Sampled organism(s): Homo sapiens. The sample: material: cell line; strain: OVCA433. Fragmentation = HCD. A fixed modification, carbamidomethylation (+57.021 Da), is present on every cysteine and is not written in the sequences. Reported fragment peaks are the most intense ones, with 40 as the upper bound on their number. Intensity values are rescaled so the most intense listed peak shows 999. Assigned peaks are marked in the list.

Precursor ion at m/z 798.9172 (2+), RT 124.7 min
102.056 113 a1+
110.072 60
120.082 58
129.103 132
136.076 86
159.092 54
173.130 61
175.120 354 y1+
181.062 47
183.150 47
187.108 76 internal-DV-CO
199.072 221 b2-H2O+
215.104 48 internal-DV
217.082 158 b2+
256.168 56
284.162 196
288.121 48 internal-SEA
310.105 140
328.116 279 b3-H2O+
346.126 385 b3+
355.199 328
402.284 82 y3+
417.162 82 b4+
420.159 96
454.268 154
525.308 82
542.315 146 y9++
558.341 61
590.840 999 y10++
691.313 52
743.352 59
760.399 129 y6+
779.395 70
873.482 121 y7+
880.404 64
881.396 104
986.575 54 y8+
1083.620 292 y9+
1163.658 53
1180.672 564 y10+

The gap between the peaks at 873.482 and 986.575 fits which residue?
The step is 113.093; leucine or isoleucine (L/I) has residue mass 113.084 and matches it.

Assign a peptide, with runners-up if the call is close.
[+42.0106]-SSEAPPLINEDVKR
Confidence in the match: 99%

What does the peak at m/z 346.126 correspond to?
That peak, m/z 346.126, is b3+: the first 3 residues (SSE), charge 1+.

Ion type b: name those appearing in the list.
b2, b3 and b4.

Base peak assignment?
The ion at m/z 590.840 is y10++, corresponding to the last 10 residues (PPLINEDVKR), charge 2+.